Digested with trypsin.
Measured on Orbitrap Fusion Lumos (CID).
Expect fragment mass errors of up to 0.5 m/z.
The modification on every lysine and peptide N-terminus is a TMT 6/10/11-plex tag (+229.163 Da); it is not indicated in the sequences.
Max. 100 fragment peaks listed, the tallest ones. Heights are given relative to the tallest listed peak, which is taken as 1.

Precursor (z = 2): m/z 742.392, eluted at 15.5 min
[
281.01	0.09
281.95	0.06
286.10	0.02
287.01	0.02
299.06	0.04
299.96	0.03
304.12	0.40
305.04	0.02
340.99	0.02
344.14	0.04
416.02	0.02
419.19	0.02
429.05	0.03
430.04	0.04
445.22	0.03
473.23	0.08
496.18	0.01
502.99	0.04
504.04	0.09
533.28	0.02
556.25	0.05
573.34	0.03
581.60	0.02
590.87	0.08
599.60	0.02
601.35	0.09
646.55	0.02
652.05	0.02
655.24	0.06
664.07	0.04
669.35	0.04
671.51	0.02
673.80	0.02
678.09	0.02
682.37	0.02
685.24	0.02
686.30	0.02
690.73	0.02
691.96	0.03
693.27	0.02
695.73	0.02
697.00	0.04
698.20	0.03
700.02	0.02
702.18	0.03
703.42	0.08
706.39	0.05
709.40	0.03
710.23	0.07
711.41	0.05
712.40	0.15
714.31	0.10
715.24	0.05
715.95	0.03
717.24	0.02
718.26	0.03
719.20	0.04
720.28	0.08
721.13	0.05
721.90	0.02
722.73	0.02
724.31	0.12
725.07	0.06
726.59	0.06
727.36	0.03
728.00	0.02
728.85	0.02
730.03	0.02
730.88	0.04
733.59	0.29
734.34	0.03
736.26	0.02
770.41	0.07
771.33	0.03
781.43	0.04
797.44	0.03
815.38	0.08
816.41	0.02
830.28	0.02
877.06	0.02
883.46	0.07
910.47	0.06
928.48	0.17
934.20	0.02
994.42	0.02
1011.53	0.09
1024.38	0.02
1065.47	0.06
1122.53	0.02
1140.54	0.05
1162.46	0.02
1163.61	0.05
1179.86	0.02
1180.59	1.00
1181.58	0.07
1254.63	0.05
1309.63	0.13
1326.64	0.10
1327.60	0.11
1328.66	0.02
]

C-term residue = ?
Arginine [R].

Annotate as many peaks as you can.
{"304.12": "y(2)", "419.19": "y(3)", "556.25": "y(4)", "669.35": "y(5)", "770.41": "y(6)", "883.46": "y(7)", "1011.53": "y(8)", "1140.54": "y(9)", "344.14": "b(1)", "473.23": "b(2)", "601.35": "b(3)", "714.31": "b(4)", "815.38": "b(5)", "928.48": "b(6)", "1065.47": "b(7)", "1180.59": "b(8)", "1309.63": "b(9)", "994.42": "y(8)-17", "797.44": "b(5)-18", "910.47": "b(6)-18", "1163.61": "b(8)-17", "445.22": "a(2)", "573.34": "a(3)", "733.59": "precursor-18^2+", "715.24": "b(4) isotope", "771.33": "y(6) isotope", "816.41": "b(5) isotope", "1181.58": "b(8) isotope"}

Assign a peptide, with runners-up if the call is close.
NEQLTLHDER
Assignment confidence: 0.99

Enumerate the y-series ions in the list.
y2, y3, y4, y5, y6, y7, y8 and y9.

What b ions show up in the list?
b1, b2, b3, b4, b5, b6, b7, b8 and b9.